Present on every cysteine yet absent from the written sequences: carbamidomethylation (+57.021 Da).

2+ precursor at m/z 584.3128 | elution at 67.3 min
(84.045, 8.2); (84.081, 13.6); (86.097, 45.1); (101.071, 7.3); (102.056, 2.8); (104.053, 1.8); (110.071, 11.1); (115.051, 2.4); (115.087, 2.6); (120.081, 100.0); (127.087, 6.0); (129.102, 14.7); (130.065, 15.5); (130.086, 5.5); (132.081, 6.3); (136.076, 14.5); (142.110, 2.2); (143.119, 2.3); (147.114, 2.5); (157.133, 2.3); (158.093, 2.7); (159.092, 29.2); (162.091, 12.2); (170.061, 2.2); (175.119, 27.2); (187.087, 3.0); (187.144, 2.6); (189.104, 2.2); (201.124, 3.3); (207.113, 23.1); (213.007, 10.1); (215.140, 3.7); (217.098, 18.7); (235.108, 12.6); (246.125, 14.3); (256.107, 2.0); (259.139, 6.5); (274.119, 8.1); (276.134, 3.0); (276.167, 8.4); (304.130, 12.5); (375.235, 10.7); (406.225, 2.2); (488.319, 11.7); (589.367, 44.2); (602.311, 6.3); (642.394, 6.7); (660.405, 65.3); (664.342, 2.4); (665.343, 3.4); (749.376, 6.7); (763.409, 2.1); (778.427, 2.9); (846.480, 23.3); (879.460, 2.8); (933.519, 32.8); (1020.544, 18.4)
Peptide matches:
1. FSSWATLVTR | near certain, 99%
Chemical formula: C54H82N14O15 | Calculated monoisotopic mass: 1166.6084 Da | Explained intensity: 74% | Bond coverage: 9 of 9 | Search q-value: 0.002 | Specificity: one end was not made by the enzyme | Residues whose order the peaks leave open: none
Fragment assignments:
(84.045, 8.2) (unknown); (84.081, 13.6) (unknown); (86.097, 45.1) (immonium L/I); (101.071, 7.3) (unknown); (102.056, 2.8) (unknown); (104.053, 1.8) (unknown); (110.071, 11.1) (unknown); (115.051, 2.4) (unknown); (115.087, 2.6) (unknown); (120.081, 100.0) (immonium F); (127.087, 6.0) (unknown); (129.102, 14.7) (unknown); (130.065, 15.5) (unknown); (130.086, 5.5) (unknown); (132.081, 6.3) (unknown); (136.076, 14.5) (unknown); (142.110, 2.2) (unknown); (143.119, 2.3) (unknown); (147.114, 2.5) (unknown); (157.133, 2.3) (unknown); (158.093, 2.7) (y1-NH3); (159.092, 29.2) (immonium W); (162.091, 12.2) (unknown); (170.061, 2.2) (unknown); (175.119, 27.2) (y1); (187.087, 3.0) (unknown); (187.144, 2.6) (int TL-CO); (189.104, 2.2) (unknown); (201.124, 3.3) (int VT); (207.113, 23.1) (a2); (213.007, 10.1) (unknown); (215.140, 3.7) (int TL); (217.098, 18.7) (b2-H2O); (235.108, 12.6) (b2); (246.125, 14.3) (int SW-CO); (256.107, 2.0) (int SW-H2O); (259.139, 6.5) (y2-NH3); (274.119, 8.1) (int SW); (276.134, 3.0) (unknown); (276.167, 8.4) (y2); (304.130, 12.5) (b3-H2O); (375.235, 10.7) (y3); (406.225, 2.2) (unknown); (488.319, 11.7) (y4); (589.367, 44.2) (y5); (602.311, 6.3) (unknown); (642.394, 6.7) (y6-H2O); (660.405, 65.3) (y6); (664.342, 2.4) (unknown); (665.343, 3.4) (unknown); (749.376, 6.7) (unknown); (763.409, 2.1) (unknown); (778.427, 2.9) (unknown); (846.480, 23.3) (y7); (879.460, 2.8) (unknown); (933.519, 32.8) (y8); (1020.544, 18.4) (y9)

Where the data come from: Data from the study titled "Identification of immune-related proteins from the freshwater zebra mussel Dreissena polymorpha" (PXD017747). Organism of origin: Dreissena polymorpha. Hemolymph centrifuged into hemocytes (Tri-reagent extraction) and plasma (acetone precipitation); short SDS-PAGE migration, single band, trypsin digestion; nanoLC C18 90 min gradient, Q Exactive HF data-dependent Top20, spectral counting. Proteolytic enzyme: trypsin. The spectra were recorded on Q Exactive HF.